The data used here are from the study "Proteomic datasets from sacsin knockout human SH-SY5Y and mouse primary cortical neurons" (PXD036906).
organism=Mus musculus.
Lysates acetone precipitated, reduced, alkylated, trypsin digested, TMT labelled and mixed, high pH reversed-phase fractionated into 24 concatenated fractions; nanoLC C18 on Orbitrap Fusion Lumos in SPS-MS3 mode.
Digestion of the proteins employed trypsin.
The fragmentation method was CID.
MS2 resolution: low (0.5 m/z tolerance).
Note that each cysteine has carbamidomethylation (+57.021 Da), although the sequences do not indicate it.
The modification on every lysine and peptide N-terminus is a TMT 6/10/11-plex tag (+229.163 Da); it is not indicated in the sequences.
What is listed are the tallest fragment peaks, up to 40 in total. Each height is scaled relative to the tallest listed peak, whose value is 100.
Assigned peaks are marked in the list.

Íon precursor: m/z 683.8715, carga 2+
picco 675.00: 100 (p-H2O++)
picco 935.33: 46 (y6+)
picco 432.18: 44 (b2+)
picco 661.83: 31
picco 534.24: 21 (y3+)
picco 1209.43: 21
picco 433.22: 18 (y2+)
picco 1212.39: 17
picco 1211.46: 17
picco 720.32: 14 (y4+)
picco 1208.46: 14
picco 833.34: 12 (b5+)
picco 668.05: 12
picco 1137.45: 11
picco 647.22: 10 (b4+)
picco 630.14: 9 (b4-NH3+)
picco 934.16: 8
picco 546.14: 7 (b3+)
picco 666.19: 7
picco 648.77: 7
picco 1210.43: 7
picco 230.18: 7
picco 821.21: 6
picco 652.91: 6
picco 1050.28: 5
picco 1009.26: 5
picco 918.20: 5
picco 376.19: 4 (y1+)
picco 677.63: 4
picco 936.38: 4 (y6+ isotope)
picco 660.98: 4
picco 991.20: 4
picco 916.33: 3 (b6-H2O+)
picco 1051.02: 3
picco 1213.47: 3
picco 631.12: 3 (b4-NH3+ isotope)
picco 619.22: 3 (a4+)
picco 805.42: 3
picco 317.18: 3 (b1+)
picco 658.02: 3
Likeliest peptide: SDNTWTGK
Match probability: 0.99
Alternatives: nothing close
Calculated monoisotopic mass: 1365.7294 Da
Precursor error: -0.7 ppm
Explained intensity: 59%
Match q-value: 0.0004
From protein: CUB and sushi domain-containing protein 3 (Csmd3, Q80T79)
Position in protein: 3455-3462